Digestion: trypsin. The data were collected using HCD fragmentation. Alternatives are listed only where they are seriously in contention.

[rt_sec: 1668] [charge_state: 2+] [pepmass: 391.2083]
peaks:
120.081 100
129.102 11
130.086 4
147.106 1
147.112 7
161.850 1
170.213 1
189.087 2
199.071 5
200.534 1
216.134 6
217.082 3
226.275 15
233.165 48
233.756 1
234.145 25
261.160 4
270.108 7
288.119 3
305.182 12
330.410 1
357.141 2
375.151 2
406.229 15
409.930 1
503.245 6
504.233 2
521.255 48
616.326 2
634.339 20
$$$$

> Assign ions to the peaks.
120.081 [imm(F)] | 233.165 [a2] | 521.255 [y5] | 234.145 [y2] | 634.339 [y6] | 406.229 [y4] | 305.182 [y3] | 129.102 [y1-H2O] | 270.108 [internal DTA-H2O] | 147.112 [y1] | 503.245 [y5-H2O] | 216.134 [y2-H2O] | 199.071 [internal DT-H2O] | 261.160 [b2] | 130.086 [y1-NH3] | 217.082 [internal DT] | 288.119 [internal DTA] | 375.151 [internal DTAS] | 616.326 [y6-H2O] | 189.087 [internal DT-CO] | 504.233 [y5-NH3]

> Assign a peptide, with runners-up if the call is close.
#1 FIDTASK 0.99